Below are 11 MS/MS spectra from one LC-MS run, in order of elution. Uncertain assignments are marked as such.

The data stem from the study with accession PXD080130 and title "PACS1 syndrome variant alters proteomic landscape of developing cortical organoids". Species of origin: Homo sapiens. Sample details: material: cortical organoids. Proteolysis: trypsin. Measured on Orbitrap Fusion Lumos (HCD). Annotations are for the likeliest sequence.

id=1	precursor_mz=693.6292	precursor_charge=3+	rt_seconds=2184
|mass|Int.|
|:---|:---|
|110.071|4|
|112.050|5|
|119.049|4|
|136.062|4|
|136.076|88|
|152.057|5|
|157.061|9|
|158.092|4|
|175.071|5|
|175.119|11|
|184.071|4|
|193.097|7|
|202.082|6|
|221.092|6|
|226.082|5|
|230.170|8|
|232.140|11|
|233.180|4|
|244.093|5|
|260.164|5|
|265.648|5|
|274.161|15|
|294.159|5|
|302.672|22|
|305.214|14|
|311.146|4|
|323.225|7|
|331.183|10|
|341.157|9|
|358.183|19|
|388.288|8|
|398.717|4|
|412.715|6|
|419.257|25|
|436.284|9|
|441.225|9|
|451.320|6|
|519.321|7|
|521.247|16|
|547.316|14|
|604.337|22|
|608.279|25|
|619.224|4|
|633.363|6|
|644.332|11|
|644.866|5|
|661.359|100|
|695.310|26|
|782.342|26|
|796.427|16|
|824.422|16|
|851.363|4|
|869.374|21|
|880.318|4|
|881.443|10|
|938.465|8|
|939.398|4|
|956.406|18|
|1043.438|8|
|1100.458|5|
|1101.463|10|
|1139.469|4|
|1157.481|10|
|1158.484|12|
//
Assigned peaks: 136.076 -> immonium Y; 157.061 -> internal SS-H2O; 158.092 -> y(1)-NH3; 175.071 -> internal SS; 175.119 -> y(1); 184.071 -> internal GGS-H2O; 193.097 -> internal GY-CO; 202.082 -> internal GGS; 221.092 -> internal GY; 232.140 -> y(2); 305.214 -> intact tag; 358.183 -> y(4)-H3PO4; 419.257 -> b(1); 519.321 -> a(2); 521.247 -> y(5)-H3PO4; 547.316 -> b(2); 604.337 -> b(3); 608.279 -> y(6)-H3PO4; 619.224 -> y(5); 633.363 -> a(4); 644.332 -> b(4)-NH3; 661.359 -> b(4); 695.310 -> y(7)-H3PO4; 782.342 -> y(8)-H3PO4; 796.427 -> a(5); 824.422 -> b(5); 869.374 -> y(9)-H3PO4; 880.318 -> y(8); 881.443 -> b(6); 938.465 -> b(7); 956.406 -> y(10)-H3PO4; 1043.438 -> y(11)-H3PO4; 1100.458 -> y(12)-H3PO4; 1157.481 -> y(13)-H3PO4; 1158.484 -> y(13)-H3PO4 iso1
First choice: (+304.21)-NQGGYGGSSSSSSYGS(+79.97)GR (firm)
Calculated mass: 2077.8663 Da
Observed mass: 2077.866 Da

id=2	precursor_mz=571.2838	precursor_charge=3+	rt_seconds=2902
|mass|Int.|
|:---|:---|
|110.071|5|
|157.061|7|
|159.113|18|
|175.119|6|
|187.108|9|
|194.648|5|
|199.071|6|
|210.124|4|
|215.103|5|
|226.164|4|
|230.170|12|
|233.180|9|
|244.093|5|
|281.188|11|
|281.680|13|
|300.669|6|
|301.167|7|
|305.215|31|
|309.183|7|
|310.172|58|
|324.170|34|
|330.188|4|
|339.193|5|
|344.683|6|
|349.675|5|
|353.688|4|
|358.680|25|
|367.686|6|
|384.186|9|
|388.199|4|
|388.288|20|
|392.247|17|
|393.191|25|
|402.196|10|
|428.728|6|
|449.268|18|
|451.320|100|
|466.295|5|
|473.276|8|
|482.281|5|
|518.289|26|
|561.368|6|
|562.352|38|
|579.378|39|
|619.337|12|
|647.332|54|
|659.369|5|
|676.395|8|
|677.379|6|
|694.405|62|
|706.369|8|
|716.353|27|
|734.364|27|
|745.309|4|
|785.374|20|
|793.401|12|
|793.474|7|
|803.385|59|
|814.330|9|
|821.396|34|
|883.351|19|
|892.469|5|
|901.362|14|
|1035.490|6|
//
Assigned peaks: 159.113 -> internal SV-CO; 187.108 -> internal SV; 215.103 -> internal VD; 226.164 -> y(1)++; 244.093 -> internal DQ; 281.680 -> y(2)-NH3++; 305.215 -> intact tag; 339.193 -> y(3)-NH3++; 392.247 -> b(1); 449.268 -> b(2); 451.320 -> y(1); 518.289 -> b(3)-H3PO4; 561.368 -> y(2)-H2O; 562.352 -> y(2)-NH3; 579.378 -> y(2); 647.332 -> b(4)-H3PO4; 676.395 -> y(3)-H2O; 677.379 -> y(3)-NH3; 694.405 -> y(3); 734.364 -> b(5)-H3PO4; 745.309 -> b(4); 793.474 -> y(4); 814.330 -> b(5)-H2O; 821.396 -> b(6)-H3PO4; 901.362 -> b(6)-H2O; 1035.490 -> b(8)-H3PO4
First choice: (+304.21)-SGS(+79.97)ESSVDQK(+304.21) (firm)
Calculated mass: 1710.8323 Da
From protein: Serine/arginine repetitive matrix protein 2 (SRRM2, Q9UQ35)
Observed mass: 1710.830 Da

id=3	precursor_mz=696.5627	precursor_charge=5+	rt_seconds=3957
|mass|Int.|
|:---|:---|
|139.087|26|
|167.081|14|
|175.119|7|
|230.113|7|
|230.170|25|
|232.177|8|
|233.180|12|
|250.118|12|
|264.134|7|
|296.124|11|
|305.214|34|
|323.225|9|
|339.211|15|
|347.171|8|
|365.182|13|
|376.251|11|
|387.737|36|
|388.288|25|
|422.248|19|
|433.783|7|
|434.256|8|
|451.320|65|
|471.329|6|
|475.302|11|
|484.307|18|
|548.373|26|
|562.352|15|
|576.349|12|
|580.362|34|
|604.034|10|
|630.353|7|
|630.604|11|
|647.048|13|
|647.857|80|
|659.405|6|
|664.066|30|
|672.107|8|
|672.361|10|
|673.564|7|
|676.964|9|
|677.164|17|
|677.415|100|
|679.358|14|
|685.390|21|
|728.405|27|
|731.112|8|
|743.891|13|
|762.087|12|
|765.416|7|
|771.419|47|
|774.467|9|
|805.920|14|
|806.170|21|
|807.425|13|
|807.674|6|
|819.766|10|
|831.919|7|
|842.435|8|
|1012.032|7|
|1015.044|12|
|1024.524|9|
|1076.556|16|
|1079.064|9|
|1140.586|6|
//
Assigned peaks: 305.214 -> intact tag; 339.211 -> y(3)++; 387.737 -> y(4)++; 422.248 -> y(5)-H3PO4++; 433.783 -> b(2)++; 434.256 -> b(1); 451.320 -> y(1); 475.302 -> b(3)-H2O++; 484.307 -> b(3)++; 562.352 -> y(2)-H2O; 576.349 -> b(5)++; 580.362 -> y(2); 604.034 -> b(8)+++; 647.048 -> b(9)+++; 659.405 -> y(3)-H2O; 676.964 -> parent-H3PO4^5; 677.164 -> parent-H3PO4^5 iso1; 677.415 -> y(3); 685.390 -> b(10)+++; 728.405 -> b(11)+++; 771.419 -> b(12)+++; 774.467 -> y(4)
First choice: (+304.21)-EK(+304.21)TPSPK(+304.21)EEDEEPES(+79.97)PPEK(+304.21) (good)
Calculated mass: 3477.7910 Da
From protein: Nuclear ubiquitous casein and cyclin-dependent kinase substrate 1 (NUCKS1, Q9H1E3)
Observed mass: 3477.777 Da

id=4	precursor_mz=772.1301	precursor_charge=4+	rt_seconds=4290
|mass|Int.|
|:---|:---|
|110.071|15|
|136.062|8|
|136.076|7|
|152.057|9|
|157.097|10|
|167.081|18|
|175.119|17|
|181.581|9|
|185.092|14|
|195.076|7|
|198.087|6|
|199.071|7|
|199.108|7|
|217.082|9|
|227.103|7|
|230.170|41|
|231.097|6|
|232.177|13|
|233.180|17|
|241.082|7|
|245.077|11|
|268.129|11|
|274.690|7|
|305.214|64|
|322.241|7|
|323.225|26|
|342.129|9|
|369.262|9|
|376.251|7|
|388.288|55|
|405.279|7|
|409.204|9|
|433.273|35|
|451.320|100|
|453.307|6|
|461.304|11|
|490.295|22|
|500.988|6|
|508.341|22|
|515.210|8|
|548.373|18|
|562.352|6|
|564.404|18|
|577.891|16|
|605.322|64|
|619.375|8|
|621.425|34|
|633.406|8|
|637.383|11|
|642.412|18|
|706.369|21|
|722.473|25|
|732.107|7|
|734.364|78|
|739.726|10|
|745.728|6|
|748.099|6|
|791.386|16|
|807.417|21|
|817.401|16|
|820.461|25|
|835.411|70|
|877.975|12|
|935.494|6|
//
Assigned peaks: 157.097 -> internal PS-CO; 167.081 -> internal PS-H2O; 185.092 -> internal PS; 199.108 -> internal TP; 217.082 -> internal DE-CO; 231.097 -> internal ET; 245.077 -> internal DE; 305.214 -> intact tag; 405.279 -> a(1); 433.273 -> b(1); 451.320 -> y(1); 490.295 -> b(2); 562.352 -> internal EK(+304.21); 564.404 -> y(2); 577.891 -> y(5)++; 605.322 -> b(3); 621.425 -> y(3); 633.406 -> y(6)-H2O++; 642.412 -> y(6)++; 706.369 -> a(4); 722.473 -> y(4); 734.364 -> b(4); 807.417 -> a(5); 817.401 -> b(5)-H2O; 820.461 -> y(10)-H3PO4++; 835.411 -> b(5)
First choice: (+304.21)-QGDETPSTNNGS(+79.97)DDEK(+304.21)TGLK(+304.21) (fair); alternatively (+304.21)-QGDETPS(+79.97)TNNGSDDEK(+304.21)TGLK(+304.21) (speculative); alternatively (+304.21)-QGDETPST(+79.97)NNGSDDEK(+304.21)TGLK(+304.21) (speculative)
From protein: Rab GTPase-activating protein 1 (RABGAP1, Q9Y3P9)
Observed mass: 3084.491 Da

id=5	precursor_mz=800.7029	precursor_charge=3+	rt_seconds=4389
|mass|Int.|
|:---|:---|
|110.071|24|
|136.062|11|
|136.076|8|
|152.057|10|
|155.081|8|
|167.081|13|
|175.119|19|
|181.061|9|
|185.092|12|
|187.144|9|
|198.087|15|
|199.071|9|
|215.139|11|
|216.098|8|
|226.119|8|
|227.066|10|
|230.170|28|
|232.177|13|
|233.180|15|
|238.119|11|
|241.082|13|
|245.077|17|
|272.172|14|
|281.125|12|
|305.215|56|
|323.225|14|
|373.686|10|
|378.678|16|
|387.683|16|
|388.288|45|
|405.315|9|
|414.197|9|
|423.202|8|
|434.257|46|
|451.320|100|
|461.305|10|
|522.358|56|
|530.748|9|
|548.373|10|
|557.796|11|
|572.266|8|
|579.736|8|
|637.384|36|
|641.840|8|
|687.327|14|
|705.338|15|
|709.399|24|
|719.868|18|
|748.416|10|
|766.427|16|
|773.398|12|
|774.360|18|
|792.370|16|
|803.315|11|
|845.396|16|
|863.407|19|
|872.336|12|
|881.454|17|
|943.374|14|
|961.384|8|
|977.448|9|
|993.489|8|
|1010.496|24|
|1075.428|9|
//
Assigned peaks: 305.215 -> intact tag; 434.257 -> b(1); 451.320 -> y(1); 522.358 -> y(2); 637.384 -> y(3); 705.338 -> b(4)-H3PO4; 748.416 -> y(4)-H2O; 766.427 -> y(4); 792.370 -> b(5)-H3PO4; 803.315 -> b(4); 863.407 -> b(6)-H3PO4; 872.336 -> b(5)-H2O; 881.454 -> y(5); 943.374 -> b(6)-H2O; 961.384 -> b(6); 977.448 -> b(7)-H3PO4; 1010.496 -> y(6); 1075.428 -> b(7)
First choice: (+304.21)-ESS(+79.97)DSANTTIEDEDAK(+304.21) (tentative); alternatively (+304.21)-ES(+79.97)SDSANTTIEDEDAK(+304.21) (tentative)
From protein: Calcium/calmodulin-dependent protein kinase type II subunit beta (CAMK2B, Q13554)
Observed mass: 2399.087 Da

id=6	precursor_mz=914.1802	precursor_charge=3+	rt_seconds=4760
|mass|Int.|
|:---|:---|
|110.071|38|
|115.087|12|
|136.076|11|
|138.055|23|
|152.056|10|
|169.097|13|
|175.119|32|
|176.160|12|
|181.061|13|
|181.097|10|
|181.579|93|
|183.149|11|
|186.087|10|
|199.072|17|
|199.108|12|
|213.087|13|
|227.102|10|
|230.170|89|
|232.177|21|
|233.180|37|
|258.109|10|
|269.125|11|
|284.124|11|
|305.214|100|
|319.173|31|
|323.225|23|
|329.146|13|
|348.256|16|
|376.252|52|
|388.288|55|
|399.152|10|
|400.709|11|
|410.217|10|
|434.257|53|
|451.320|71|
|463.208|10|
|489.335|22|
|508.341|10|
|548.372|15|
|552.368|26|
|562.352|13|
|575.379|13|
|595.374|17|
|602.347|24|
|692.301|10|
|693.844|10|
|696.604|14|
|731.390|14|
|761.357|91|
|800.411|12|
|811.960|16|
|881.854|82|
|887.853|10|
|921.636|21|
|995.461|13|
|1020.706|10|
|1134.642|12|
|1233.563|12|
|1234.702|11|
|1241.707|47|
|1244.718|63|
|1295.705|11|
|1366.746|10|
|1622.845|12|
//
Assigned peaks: 175.119 -> y(1); 305.214 -> intact tag; 319.173 -> y(3); 348.256 -> a(1); 376.252 -> b(1); 489.335 -> b(2); 575.379 -> b(5)++; 761.357 -> y(7)-H3PO4; 921.636 -> b(3); 1020.706 -> b(4); 1622.845 -> y(12)-H3PO4
First choice: (+304.21)-AIK(+304.21)VEQATK(+304.21)PS(+79.97)FESGR (good); alternatively (+304.21)-AIK(+304.21)VEQAT(+79.97)K(+304.21)PSFESGR (speculative)
Calculated mass: 2739.5142 Da
From protein: RNA-binding motif protein, X chromosome (RBMX, P38159)
Observed mass: 2739.519 Da

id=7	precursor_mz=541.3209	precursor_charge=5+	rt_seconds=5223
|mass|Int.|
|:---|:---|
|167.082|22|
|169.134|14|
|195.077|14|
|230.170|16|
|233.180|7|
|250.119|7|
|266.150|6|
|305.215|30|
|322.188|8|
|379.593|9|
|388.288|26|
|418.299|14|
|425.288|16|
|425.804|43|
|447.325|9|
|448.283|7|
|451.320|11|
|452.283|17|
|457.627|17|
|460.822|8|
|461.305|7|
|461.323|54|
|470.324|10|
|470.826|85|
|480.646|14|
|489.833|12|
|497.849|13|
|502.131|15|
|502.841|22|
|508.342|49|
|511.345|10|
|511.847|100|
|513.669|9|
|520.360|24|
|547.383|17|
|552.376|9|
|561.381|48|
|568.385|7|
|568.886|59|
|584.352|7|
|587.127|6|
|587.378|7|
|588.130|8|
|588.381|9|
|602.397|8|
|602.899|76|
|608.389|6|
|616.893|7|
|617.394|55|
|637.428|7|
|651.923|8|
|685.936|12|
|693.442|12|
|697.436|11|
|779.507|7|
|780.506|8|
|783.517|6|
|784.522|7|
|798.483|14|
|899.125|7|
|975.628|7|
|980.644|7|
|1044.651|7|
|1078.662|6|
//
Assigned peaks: 305.215 -> intact tag; 379.593 -> y(5)+++; 418.299 -> b(1); 425.804 -> b(2)++; 451.320 -> y(1); 461.323 -> b(3)++; 470.826 -> y(3)++; 502.841 -> b(4)-H2O++; 508.342 -> y(2); 511.847 -> b(4)++; 520.360 -> y(4)++; 552.376 -> b(5)-H2O++; 561.381 -> b(5)++; 568.886 -> y(5)++; 602.899 -> b(6)-H3PO4++; 651.923 -> y(7)-H3PO4++
First choice: (+304.21)-LK(+304.21)ATVT(+79.97)PS(+79.97)PVK(+304.21)GK(+304.21) (good); alternatively (+304.21)-LK(+304.21)AT(+79.97)VTPS(+79.97)PVK(+304.21)GK(+304.21) (speculative)
Calculated mass: 2701.5691 Da
From protein: Nuclear ubiquitous casein and cyclin-dependent kinase substrate 1 (NUCKS1, Q9H1E3)
Observed mass: 2701.568 Da

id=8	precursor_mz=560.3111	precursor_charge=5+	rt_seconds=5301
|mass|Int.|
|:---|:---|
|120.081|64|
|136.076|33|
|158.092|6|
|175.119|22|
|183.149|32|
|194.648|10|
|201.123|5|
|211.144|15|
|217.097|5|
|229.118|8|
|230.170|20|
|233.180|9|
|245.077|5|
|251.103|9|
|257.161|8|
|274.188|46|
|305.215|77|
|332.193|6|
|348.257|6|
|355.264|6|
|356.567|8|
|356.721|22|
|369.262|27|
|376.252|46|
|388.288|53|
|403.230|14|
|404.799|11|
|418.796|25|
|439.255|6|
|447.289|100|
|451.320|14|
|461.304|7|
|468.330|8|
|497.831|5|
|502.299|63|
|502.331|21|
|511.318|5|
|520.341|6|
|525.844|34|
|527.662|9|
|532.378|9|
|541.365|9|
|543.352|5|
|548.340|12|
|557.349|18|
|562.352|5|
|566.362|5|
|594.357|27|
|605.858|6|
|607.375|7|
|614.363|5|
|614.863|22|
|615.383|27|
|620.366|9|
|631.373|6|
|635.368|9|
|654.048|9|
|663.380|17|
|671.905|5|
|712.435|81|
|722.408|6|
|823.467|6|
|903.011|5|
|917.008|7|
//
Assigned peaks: 120.081 -> immonium F; 158.092 -> y(1)-NH3; 175.119 -> y(1); 183.149 -> internal PI-CO; 201.123 -> internal VE-CO; 211.144 -> internal PI; 229.118 -> internal VE; 245.077 -> internal DE; 257.161 -> y(2)-NH3; 274.188 -> y(2); 305.215 -> intact tag; 348.257 -> a(1); 356.721 -> y(6)++; 376.252 -> b(1); 403.230 -> y(3); 439.255 -> internal EPIV; 447.289 -> b(2); 502.299 -> y(4); 502.331 -> internal SK(+304.21)-H2O; 520.341 -> internal SK(+304.21); 548.340 -> b(5)-H2O++; 557.349 -> b(5)++; 562.352 -> internal K(+304.21)E; 566.362 -> a(3); 594.357 -> b(3); 605.858 -> b(6)-H2O++; 614.863 -> b(6)++; 615.383 -> y(5); 635.368 -> internal SK(+304.21)D; 663.380 -> b(4)-H2O; 671.905 -> y(9)-H3PO4++; 712.435 -> y(6); 823.467 -> y(7)-H2O
First choice: (+304.21)-AAFSK(+304.21)DES(+79.97)K(+304.21)EPIVEVR (good); alternatively (+304.21)-AAFS(+79.97)K(+304.21)DESK(+304.21)EPIVEVR (speculative)
Calculated mass: 2796.5244 Da
From protein: Neural cell adhesion molecule 1 (NCAM1, P13591)
Observed mass: 2796.519 Da

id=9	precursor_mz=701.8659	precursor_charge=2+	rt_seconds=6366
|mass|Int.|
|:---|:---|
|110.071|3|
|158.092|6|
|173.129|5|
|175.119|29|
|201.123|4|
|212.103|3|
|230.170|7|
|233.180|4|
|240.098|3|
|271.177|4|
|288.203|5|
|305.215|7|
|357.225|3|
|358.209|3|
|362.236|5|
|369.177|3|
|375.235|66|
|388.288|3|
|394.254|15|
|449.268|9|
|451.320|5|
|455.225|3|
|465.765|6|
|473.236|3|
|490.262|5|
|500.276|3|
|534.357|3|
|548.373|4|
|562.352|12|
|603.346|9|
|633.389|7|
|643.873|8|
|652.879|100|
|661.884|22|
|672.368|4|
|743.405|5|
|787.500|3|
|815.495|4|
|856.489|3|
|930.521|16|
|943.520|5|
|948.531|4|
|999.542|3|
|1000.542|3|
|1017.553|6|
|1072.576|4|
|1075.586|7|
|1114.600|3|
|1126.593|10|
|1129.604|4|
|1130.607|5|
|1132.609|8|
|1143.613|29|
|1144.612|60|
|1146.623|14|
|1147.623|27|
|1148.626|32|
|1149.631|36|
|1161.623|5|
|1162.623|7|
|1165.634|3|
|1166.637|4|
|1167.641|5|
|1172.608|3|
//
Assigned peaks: 158.092 -> y(1)-NH3; 173.129 -> internal SL-CO; 175.119 -> y(1); 201.123 -> internal SL; 271.177 -> y(2)-NH3; 288.203 -> y(2); 305.215 -> intact tag; 357.225 -> y(3)-H2O; 358.209 -> y(3)-NH3; 362.236 -> b(1); 375.235 -> y(3); 449.268 -> b(2); 473.236 -> y(4)-NH3; 490.262 -> y(4); 534.357 -> a(3); 562.352 -> b(3); 603.346 -> y(5); 633.389 -> b(4); 652.879 -> parent-H3PO4++; 672.368 -> y(6)-H3PO4; 743.405 -> y(7)-H3PO4; 815.495 -> b(6)-H3PO4; 856.489 -> y(8)-H3PO4; 930.521 -> b(7)-H3PO4; 943.520 -> y(9)-H3PO4; 1017.553 -> b(8)-H3PO4
First choice: (+304.21)-GSLAS(+79.97)LDSLR (firm)
Calculated mass: 1401.7190 Da
From protein: Catenin delta-1 (CTNND1, O60716)
Observed mass: 1401.717 Da

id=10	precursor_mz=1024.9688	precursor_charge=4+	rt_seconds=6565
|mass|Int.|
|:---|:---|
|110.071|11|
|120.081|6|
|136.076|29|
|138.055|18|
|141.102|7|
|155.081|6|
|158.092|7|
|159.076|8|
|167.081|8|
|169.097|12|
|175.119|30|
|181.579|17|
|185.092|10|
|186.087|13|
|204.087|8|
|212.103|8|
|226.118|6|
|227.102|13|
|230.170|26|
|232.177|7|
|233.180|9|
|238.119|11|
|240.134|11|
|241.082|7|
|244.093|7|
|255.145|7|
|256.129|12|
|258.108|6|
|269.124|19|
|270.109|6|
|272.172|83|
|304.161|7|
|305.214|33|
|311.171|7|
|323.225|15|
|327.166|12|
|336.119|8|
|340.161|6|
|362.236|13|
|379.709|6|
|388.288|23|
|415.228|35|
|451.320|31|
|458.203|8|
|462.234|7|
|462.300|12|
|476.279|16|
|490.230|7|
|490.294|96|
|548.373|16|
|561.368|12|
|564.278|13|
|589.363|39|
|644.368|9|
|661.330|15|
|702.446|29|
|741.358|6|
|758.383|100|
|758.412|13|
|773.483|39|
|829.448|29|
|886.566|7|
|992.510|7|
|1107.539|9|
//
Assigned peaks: 158.092 -> y(1)-NH3; 175.119 -> y(1); 255.145 -> y(2)-NH3; 272.172 -> y(2); 305.214 -> intact tag; 476.279 -> b(2); 561.368 -> a(3); 589.363 -> b(3); 702.446 -> b(4); 773.483 -> b(5); 886.566 -> b(6)
First choice: (+304.21)-NGILAIEGT(+79.97)GSDVDDDM(+15.99)SGDEK(+304.21)QDNESNVDPR (speculative); alternatively (+304.21)-NGILAIEGTGS(+79.97)DVDDDM(+15.99)SGDEK(+304.21)QDNESNVDPR (speculative); alternatively (+304.21)-NGILAIEGTGSDVDDDM(+15.99)SGDEK(+304.21)QDNES(+79.97)NVDPR (speculative); alternatively (+304.21)-NGILAIEGTGSDVDDDM(+15.99)S(+79.97)GDEK(+304.21)QDNESNVDPR (speculative)
Observed mass: 4095.846 Da

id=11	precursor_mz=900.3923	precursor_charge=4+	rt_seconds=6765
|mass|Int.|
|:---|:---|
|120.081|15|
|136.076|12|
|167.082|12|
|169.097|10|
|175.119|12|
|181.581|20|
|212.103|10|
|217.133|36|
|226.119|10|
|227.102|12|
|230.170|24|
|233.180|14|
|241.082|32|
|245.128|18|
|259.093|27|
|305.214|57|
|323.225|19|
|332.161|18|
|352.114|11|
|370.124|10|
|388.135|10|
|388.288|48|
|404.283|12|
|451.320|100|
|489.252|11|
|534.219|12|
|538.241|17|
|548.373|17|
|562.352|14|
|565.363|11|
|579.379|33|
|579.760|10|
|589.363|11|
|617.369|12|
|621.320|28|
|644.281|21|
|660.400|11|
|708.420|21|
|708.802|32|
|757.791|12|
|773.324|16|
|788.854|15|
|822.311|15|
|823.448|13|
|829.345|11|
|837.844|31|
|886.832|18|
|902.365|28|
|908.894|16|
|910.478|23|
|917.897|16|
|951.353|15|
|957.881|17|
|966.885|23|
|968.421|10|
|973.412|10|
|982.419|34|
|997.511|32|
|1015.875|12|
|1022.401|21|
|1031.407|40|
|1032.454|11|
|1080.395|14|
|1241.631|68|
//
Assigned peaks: 120.081 -> immonium F; 217.133 -> internal PF-CO; 241.082 -> internal EE-H2O; 245.128 -> internal PF; 259.093 -> internal EE; 305.214 -> intact tag; 332.161 -> internal PFS; 370.124 -> internal EEE-H2O; 388.135 -> internal EEE; 451.320 -> y(1); 489.252 -> b(7)-H3PO4++; 534.219 -> internal PFSSD; 538.241 -> b(7)++; 562.352 -> y(2)-NH3; 579.379 -> y(2); 579.760 -> b(8)-H3PO4++; 617.369 -> b(3)-H2O; 621.320 -> y(8)++; 644.281 -> b(9)-H3PO4++; 708.420 -> y(3); 708.802 -> b(10)-H3PO4++; 757.791 -> b(10)++; 773.324 -> b(11)-H3PO4++; 822.311 -> b(11)++; 823.448 -> y(4); 837.844 -> b(12)-H3PO4++; 886.832 -> b(12)++; 902.365 -> b(13)-H3PO4++; 910.478 -> y(5); 951.353 -> b(13)++; 966.885 -> b(14)-H3PO4++; 997.511 -> y(6); 1015.875 -> b(14)++; 1031.407 -> b(15)-H3PO4++; 1080.395 -> b(15)++; 1241.631 -> y(8)
First choice: (+304.21)-RSSTS(+79.97)GDT(+79.97)EEEEEEEVVPFSSDEQK(+304.21) (speculative); alternatively (+304.21)-RSS(+79.97)TSGDT(+79.97)EEEEEEEVVPFSSDEQK(+304.21) (speculative); alternatively (+304.21)-RS(+79.97)STSGDT(+79.97)EEEEEEEVVPFSSDEQK(+304.21) (speculative); alternatively (+304.21)-RSST(+79.97)SGDT(+79.97)EEEEEEEVVPFSSDEQK(+304.21) (speculative)
From protein: Zinc finger protein 185 (ZNF185, O15231)
Observed mass: 3597.540 Da